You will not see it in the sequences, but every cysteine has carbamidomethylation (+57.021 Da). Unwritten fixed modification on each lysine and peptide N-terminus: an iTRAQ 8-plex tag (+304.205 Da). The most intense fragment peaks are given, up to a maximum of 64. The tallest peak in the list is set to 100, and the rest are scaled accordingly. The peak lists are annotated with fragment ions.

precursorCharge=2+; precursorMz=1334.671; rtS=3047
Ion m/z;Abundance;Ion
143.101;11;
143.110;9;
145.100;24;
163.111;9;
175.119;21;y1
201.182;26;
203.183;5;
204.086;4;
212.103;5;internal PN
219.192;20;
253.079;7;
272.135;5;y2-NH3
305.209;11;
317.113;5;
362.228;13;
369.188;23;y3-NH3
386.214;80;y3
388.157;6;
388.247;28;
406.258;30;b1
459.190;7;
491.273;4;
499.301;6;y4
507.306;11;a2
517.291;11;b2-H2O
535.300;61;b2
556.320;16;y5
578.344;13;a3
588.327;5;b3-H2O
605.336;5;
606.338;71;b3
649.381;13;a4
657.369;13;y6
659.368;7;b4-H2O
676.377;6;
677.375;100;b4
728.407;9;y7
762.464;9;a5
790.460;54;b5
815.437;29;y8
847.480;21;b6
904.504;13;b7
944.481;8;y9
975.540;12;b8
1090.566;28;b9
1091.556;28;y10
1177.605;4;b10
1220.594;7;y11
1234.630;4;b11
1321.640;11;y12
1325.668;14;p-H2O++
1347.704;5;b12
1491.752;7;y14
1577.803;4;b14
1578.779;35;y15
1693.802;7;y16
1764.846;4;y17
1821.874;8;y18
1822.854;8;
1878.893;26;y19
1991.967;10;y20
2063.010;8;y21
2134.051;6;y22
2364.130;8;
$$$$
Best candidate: TEAALGGADSGLTEFESATGIPNR, 99%
Calculated monoisotopic mass: 2667.3295 Da
Stretches of unproven order: P22-N23

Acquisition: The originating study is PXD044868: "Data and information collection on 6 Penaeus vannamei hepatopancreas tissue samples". The sample under study is from Penaeus vannamei. Shrimp (Penaeus vannamei) were injected with dsRNA against interferon regulatory factor (PvIRF) or control EGFP dsRNA, then infected with white spot syndrome virus 12 h later. Hepatopancreas was collected 12 h after infection, pooled into three subgroups per group, and profiled by iTRAQ quantitative proteomics. The sample: material: hepatopancreas; treatment: white spot syndrome virus infection; time: 12 h post infection. Digested with trypsin. The instrument was Q Exactive HF.